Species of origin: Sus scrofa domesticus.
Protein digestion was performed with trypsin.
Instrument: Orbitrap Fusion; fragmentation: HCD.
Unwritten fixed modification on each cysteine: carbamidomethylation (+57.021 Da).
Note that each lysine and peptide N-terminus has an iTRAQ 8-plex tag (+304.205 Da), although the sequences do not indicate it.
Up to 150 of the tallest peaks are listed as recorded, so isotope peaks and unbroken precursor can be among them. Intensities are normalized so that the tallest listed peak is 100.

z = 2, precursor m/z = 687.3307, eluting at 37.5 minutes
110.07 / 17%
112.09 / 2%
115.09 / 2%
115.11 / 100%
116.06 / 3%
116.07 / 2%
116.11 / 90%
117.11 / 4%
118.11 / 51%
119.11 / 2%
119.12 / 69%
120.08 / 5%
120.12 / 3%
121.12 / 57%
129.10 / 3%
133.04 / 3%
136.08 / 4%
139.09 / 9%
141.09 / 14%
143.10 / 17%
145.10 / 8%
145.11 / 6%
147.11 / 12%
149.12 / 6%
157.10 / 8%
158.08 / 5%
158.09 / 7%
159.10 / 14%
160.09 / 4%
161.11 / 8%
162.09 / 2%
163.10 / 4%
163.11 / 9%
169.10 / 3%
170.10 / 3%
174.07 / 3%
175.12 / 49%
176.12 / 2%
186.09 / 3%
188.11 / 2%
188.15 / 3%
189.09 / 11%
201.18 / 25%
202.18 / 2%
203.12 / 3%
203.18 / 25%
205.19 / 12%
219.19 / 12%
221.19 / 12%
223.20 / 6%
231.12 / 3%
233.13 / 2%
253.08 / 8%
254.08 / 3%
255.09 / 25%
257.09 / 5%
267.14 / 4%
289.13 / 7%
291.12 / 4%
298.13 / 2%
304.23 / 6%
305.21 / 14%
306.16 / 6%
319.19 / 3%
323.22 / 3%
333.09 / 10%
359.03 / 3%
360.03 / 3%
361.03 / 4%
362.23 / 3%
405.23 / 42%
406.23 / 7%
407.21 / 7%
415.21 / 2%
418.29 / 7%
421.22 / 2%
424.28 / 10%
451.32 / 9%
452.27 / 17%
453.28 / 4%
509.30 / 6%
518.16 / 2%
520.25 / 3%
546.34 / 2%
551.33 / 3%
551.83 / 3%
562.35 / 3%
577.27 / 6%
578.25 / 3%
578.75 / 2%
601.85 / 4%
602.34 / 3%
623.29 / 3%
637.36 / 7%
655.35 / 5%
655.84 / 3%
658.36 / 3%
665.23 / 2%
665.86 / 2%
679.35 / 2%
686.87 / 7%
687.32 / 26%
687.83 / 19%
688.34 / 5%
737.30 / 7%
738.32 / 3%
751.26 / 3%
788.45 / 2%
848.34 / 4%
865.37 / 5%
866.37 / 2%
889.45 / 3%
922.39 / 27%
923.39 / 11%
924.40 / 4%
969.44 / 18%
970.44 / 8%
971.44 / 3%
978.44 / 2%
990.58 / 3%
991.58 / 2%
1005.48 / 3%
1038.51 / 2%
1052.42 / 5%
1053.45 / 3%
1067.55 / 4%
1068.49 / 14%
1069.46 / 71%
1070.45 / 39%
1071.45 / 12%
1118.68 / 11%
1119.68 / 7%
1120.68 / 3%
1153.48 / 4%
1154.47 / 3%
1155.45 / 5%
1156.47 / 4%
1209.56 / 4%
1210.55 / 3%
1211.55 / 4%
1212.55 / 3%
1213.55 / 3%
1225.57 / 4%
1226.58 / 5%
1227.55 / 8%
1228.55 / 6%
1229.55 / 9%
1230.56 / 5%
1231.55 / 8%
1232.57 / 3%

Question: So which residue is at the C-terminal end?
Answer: Residue: arginine (R).

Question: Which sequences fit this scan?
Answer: {"FGQCGDVMR": "confident"}

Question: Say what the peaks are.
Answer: 112.09 -> imm(R-NH3); 115.11 -> tag reporter; 116.11 -> tag reporter; 117.11 -> tag reporter; 118.11 -> tag reporter; 119.11 -> tag reporter; 119.12 -> tag reporter; 120.12 -> tag reporter; 121.12 -> tag reporter; 133.04 -> imm(C(cam)); 158.09 -> y1-NH3; 175.12 -> y1; 176.12 -> y1 isotope; 289.13 -> y2-NH3; 306.16 -> y2; 333.09 -> internal CGD; 405.23 -> y3; 406.23 -> y3 isotope; 424.28 -> a1; 452.27 -> b1; 453.28 -> b1 isotope; 509.30 -> b2; 520.25 -> y4; 577.27 -> y5; 637.36 -> b3; 737.30 -> y6; 848.34 -> y7-NH3; 865.37 -> y7; 866.37 -> y7 isotope; 922.39 -> y8; 923.39 -> y8 isotope; 924.40 -> y8 2nd isotope; 969.44 -> b6; 970.44 -> b6 isotope; 971.44 -> b6 2nd isotope; 1068.49 -> b7

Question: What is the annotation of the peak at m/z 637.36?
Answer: The signal at m/z 637.36 is annotated b3: the first 3 residues (FGQ), charge 1+.

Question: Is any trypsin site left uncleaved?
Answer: No site was missed.